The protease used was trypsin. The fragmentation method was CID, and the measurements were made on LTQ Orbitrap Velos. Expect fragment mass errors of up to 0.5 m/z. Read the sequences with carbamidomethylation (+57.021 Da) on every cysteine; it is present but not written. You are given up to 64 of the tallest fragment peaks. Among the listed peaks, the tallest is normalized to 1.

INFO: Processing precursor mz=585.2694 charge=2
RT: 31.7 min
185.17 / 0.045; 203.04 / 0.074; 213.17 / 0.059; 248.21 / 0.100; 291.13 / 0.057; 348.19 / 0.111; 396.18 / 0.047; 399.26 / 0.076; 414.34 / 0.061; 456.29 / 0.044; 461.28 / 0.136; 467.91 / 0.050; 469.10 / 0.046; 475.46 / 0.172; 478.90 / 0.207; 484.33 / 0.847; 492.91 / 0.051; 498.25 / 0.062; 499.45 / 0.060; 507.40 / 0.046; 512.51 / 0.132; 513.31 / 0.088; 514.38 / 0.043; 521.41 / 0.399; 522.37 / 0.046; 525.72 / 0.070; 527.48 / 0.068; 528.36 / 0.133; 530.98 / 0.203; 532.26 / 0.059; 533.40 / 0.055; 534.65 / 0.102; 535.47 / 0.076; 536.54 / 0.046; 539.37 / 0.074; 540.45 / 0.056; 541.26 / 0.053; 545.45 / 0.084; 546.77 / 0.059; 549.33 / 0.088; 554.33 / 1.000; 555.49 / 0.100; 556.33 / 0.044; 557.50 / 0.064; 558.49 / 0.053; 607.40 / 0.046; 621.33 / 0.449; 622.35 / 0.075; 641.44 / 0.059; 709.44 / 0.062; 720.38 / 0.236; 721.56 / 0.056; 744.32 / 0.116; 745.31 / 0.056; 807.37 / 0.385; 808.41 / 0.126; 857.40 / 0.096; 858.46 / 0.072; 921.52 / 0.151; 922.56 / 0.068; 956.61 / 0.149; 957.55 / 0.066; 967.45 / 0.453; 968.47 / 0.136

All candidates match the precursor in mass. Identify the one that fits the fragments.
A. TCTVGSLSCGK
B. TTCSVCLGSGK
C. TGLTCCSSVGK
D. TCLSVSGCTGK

The answer is TTCSVCLGSGK, option B.

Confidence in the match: very strong, 99%
Ion assignments: 484.33: y9^2+, 967.45: y9, 621.33: y6, 807.37: y8, 720.38: y7, 475.46: y9-H2O^2+, 461.28: y5, 968.47: y9 isotope, 808.41: y8 isotope, 348.19: y4, 549.33: b5, 622.35: y6 isotope, 203.04: b2, 291.13: y3, 721.56: y7 isotope, 185.17: b2-H2O